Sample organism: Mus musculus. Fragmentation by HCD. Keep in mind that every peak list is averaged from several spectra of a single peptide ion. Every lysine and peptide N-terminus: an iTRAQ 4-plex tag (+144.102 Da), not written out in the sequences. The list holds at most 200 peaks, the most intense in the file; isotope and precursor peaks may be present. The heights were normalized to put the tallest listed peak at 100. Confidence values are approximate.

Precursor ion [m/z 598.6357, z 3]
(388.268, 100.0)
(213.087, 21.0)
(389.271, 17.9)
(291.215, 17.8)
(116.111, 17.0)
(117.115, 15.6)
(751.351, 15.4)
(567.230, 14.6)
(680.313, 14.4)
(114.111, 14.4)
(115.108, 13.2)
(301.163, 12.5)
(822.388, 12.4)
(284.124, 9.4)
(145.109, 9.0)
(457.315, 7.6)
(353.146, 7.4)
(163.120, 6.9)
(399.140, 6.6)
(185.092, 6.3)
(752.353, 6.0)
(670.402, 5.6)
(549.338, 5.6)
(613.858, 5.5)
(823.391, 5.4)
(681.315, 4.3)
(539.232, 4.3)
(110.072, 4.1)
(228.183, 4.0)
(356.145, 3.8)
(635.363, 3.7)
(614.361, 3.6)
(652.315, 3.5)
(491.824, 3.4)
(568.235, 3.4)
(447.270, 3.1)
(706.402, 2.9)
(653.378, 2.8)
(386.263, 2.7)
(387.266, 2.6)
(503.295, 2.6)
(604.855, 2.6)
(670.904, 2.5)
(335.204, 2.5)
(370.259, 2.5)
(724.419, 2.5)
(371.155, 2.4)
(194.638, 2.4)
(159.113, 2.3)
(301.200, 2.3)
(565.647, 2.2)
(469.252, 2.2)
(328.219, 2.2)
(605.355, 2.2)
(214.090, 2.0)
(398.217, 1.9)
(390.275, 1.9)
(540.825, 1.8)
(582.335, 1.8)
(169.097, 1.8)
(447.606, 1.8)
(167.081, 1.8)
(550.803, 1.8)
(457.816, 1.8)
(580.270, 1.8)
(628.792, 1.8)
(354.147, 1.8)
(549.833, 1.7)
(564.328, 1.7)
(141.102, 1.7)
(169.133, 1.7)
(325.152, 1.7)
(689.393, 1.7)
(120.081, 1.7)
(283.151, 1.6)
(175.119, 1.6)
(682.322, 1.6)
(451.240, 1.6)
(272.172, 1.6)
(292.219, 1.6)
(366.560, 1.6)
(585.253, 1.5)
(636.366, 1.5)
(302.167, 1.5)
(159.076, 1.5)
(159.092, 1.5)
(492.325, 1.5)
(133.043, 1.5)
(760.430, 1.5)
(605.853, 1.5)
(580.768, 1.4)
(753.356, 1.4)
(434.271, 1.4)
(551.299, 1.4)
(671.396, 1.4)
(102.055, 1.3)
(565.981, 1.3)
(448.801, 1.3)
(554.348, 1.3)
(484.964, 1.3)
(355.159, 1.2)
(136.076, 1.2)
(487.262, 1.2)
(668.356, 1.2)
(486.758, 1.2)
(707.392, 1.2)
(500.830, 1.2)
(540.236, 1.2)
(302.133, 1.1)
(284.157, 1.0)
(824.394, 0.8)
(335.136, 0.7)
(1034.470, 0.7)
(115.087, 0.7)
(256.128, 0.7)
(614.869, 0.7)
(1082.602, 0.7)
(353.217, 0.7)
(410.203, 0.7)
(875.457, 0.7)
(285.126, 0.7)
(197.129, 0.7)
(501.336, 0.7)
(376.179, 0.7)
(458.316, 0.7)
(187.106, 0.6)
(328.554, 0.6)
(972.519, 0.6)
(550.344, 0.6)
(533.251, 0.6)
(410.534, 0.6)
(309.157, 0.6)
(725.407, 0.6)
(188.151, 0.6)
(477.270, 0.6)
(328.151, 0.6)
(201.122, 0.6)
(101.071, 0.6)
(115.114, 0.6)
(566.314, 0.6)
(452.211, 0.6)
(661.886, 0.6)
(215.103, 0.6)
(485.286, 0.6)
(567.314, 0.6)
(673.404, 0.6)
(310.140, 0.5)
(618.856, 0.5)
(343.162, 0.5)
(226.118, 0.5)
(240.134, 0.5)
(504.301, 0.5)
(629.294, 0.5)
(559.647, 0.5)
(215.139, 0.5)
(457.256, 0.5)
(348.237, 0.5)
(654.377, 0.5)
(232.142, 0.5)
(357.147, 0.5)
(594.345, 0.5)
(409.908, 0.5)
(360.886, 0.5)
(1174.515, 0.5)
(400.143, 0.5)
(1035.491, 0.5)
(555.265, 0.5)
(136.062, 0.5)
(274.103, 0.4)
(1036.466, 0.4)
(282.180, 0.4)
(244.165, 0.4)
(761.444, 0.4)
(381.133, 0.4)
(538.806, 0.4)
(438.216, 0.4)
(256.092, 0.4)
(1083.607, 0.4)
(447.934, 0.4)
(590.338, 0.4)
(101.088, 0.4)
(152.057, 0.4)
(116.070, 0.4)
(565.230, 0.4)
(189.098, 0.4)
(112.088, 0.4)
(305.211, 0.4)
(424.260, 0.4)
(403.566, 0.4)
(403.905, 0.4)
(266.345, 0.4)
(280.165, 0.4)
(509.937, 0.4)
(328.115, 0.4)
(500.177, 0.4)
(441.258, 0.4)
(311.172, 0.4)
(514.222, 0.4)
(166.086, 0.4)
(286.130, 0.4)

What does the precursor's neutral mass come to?
M = (m/z − 1.00728) × 3 = 1792.885 Da.

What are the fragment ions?
291.22,y1
388.27,y2
194.64,y2^2
503.30,y3
689.39,y5
760.43,y6
875.46,y7
972.52,y8
486.76,y8^2
232.14,b1
399.14,b2
567.23,b4
680.31,b5
751.35,b6
822.39,b7
1034.47,b9
370.26,y2-H2O
485.29,y3-H2O
301.16,b2-H3PO4
381.13,b2-H2O
398.22,b3-H3PO4
469.25,b4-H3PO4
582.34,b5-H3PO4
653.38,b6-H3PO4
1174.52,b11-H2O
539.23,a4
652.32,a5
141.10,PA-CO internal
159.08,AS internal
159.11,SV-CO internal
169.10,PA internal
185.09,PD-CO internal
187.11,SV internal
213.09,PD internal
215.10,VD internal
240.13,AAP internal
256.09,DAS-H2O internal
274.10,DAS internal
282.18,PAL internal
284.12,APD internal
302.13,SVD internal
353.22,PALA internal
355.16,AAPD internal
371.16,PDAS internal
424.26,PALAA internal
585.25,PDASVD internal
145.11,whole tag
114.11,tag reporter
115.11,tag reporter
115.11,tag reporter
116.11,tag reporter
117.12,tag reporter
214.09,PD internal iso1
285.13,APD internal iso1
292.22,y1 iso1
302.17,b2-H3PO4 iso1
389.27,y2 iso1
390.28,y2 iso2
400.14,b2 iso1
487.26,y8^2 iso1
504.30,y3 iso1
540.24,a4 iso1
568.24,b4 iso1
654.38,b6-H3PO4 iso1
681.32,b5 iso1
682.32,b5 iso2
752.35,b6 iso1
753.36,b6 iso2
761.44,y6 iso1
823.39,b7 iso1
824.39,b7 iso2

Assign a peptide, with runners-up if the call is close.
SS[Phospho]PALAAPDASVDPK
ID confidence: fairly high
Lower-ranked matches: S[Phospho]SPALAAPDASVDPK - very low
The doubt is over which residue is modified.

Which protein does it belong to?
AT-rich interactive domain-containing protein 1B (Arid1b, E9Q4N7), residues 1818 to 1832.

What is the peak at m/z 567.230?
Identity of m/z 567.230: b4 - the first 4 residues (SSPA), charge 1+.

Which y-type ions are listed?
y1, y2, y3, y5, y6, y7 and y8.